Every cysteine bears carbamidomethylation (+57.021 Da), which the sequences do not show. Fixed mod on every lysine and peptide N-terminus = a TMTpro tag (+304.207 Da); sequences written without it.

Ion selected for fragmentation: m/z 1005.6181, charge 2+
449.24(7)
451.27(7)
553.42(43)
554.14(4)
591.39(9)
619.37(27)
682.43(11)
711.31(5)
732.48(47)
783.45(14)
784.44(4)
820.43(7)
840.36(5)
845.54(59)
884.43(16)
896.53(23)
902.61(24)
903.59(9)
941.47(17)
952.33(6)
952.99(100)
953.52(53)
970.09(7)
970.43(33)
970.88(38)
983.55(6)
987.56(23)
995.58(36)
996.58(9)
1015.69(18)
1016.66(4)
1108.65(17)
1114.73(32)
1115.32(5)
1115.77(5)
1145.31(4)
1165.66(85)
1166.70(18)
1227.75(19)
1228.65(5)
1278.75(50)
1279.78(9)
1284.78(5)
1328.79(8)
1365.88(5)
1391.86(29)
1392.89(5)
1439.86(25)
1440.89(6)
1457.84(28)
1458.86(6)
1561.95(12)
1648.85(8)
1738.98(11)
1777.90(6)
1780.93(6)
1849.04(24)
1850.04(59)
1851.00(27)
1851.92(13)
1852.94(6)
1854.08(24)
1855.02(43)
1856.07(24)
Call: GSGLLLGIVLTEPLAPR
Assignment confidence: almost certain
Not ruled out: n/a
Mods: only the fixed ones
Chemical formula: C86[13C]7H161N21[15N]2O25
Calculated mass: 2009.2210 Da
Precursor mass error: +0.3 ppm
Intensity explained: 55%
Cleavages seen: 12 of 16
Interpreted peaks:
b2	449.24
y5	553.42
a4	591.39
b4	619.37
y6	682.43
b5	732.48
y7	783.45
y7 M+1	784.44
b6	845.54
b7-H2O	884.43
y8	896.53
b7	902.61
b7 M+1	903.59
y9	995.58
b8	1015.69
b8 M+1	1016.66
y10	1108.65
b9	1114.73
y11	1165.66
y11 M+1	1166.70
b10	1227.75
b10 M+1	1228.65
y12	1278.75
y12 M+1	1279.78
b11	1328.79
y13	1391.86
y13 M+1	1392.89
b12-H2O	1439.86
b12	1457.84
b12 M+1	1458.86
y15	1561.95
y16	1648.85
b15	1738.98

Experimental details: Organism of origin: Streptomyces formicae. The sample: material: whole-cell biomass; medium: SFM agar; time: 5 days growth. Cleavage enzyme: trypsin. Fragmentation by CID; spectra measured on Orbitrap Eclipse. Expect fragment mass errors of up to 0.5 m/z.